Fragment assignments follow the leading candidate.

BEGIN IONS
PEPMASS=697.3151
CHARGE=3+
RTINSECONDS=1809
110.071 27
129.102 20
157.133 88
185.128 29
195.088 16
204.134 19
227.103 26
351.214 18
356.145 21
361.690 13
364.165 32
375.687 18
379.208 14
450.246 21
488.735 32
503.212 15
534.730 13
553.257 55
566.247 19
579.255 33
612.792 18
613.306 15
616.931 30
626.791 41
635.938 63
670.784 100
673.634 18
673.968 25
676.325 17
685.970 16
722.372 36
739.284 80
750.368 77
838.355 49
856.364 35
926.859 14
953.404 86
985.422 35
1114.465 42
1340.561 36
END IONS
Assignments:
imm H: 110.071
y1-H2O: 129.102
a2: 157.133
b2: 185.128
int(GH): 195.088
y2: 204.134
int(PE): 227.103
a4: 351.214
int(PEE): 356.145
y3: 364.165
b7²⁺: 375.687
b4: 379.208
b5: 450.246
b9²⁺: 488.735
int(PEEF): 503.212
b10²⁺: 553.257
y5: 579.255
b6: 613.306
y15³⁺: 616.931
b11²⁺: 626.791
y16³⁺: 635.938
y11²⁺: 670.784
y17³⁺: 673.634
y17³⁺ iso1: 673.968
b12²⁺: 676.325
a7: 722.372
y6: 739.284
b7: 750.368
y7: 838.355
y14²⁺: 856.364
y16²⁺: 953.404
y8: 985.422
y9: 1114.465
y11: 1340.561
Best hit: ALGHAYHPEEFVC[Carbamidomethyl]SQC[Carbamidomethyl]GK
Assignment confidence: confident
Formula: C90H132N26O28S2 | Error: +4.2 ppm | Explained intensity: 93% | Cleavages seen: 14 of 17 | Organism: Homo sapiens | Neutral mass: 2088.923 Da | Order not shown by the fragments: P8-E9, S14-Q15, G17-K18

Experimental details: The sample was prepared from Homo sapiens. The sample: clinical group: histologically normal; time: adult; material: lung; extract: basic reversed-phase peptide fractionation; method: basic reversed-phase fractionation, LTQ Orbitrap Velos; fraction: 08. MS/MS fragmentation: HCD.